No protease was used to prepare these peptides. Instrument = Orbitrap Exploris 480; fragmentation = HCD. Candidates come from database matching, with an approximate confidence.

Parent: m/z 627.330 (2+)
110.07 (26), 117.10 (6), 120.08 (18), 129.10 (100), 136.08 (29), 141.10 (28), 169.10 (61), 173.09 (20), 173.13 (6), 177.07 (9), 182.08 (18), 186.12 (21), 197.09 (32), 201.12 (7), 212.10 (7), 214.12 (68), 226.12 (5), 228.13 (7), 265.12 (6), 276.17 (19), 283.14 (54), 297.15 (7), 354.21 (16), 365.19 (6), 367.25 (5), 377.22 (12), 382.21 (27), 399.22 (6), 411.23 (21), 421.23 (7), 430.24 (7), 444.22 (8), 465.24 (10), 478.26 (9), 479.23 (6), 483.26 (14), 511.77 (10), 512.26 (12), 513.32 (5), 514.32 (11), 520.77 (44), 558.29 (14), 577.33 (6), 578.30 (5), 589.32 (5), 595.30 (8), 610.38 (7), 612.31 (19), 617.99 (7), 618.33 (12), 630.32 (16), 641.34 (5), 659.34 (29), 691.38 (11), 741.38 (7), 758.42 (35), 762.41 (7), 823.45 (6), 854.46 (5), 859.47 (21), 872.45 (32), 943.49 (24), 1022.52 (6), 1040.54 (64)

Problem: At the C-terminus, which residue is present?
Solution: Y, that is, tyrosine.

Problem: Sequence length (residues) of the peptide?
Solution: Residues: 11.

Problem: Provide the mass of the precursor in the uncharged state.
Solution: 1252.645 Da, the result of (m/z minus 1.00728) times 2.

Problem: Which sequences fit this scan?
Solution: VNPANVTFKTY - 99%

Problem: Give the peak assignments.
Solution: 214.12 b2+; 1040.54 y9+; 169.10 PA internal; 520.77 y9++; 872.45 y7+; 197.09 b2-NH3+; 659.34 y5+; 136.08 imm. Y; 141.10 PA-CO internal; 382.21 b4+; 943.49 y8+; 411.23 y3+; 186.12 a2+; 276.17 FK internal; 120.08 imm. F; 182.08 y1+; 354.21 a4+; 630.32 PANVTF internal; 483.26 PANVT internal; 558.29 y4+; 377.22 TFK internal; 618.33 precursor-H2O++; 512.26 y9-NH3++; 511.77 y9-H2O++; 478.26 TFKT internal; 212.10 NP internal; 741.38 y6-NH3+; 201.12 VT internal; 265.12 y2-H2O+; 1022.52 y9-H2O+; 173.13 VT-CO internal

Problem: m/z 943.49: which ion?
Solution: Peak at m/z 943.49, assigned y8+: the last 8 residues (ANVTFKTY), charge 1+.

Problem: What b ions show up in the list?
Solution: b2 and b4.

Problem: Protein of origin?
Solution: Acyl-protein thioesterase 1 (LYPLA1, O75608, Homo sapiens), residues 193 to 203.

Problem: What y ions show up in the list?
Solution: y1, y3, y4, y5, y7, y8 and y9.